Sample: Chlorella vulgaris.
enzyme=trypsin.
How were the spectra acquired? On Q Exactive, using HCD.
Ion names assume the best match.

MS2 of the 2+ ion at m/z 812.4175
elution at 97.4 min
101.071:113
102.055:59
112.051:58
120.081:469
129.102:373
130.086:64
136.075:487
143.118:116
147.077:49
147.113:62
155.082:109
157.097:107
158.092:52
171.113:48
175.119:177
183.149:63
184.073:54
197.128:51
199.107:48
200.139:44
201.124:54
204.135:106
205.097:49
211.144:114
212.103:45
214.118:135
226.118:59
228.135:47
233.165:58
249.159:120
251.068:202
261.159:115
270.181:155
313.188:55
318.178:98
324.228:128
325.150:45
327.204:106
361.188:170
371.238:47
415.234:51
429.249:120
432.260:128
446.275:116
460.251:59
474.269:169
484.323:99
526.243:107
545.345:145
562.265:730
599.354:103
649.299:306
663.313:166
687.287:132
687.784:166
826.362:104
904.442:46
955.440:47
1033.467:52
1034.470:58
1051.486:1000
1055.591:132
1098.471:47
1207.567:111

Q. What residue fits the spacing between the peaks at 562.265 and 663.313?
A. Delta = 101.048; match: threonine (T) (residue mass 101.048).

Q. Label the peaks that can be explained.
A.
147.113,y(1)
562.265,y(5)
663.313,y(6)
1051.486,y(10)
526.243,y(10)^2+
1207.567,y(12)
157.097,b(2)
270.181,b(3)
474.269,b(5)
130.086,y(1)-NH3
1033.467,y(10)-H2O
129.102,a(2)
446.275,a(5)
155.082,PG internal
171.113,TP-CO internal
197.128,VP internal
199.107,TP internal
205.097,FG internal
226.118,PGA internal
233.165,LF-CO internal
261.159,LF internal
318.178,LFG internal
120.081,immonium F
136.075,immonium Y
1034.470,y(10)-H2O iso1

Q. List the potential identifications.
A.
* GVLFGVPGAYTPGC(+57.02)TK | 90%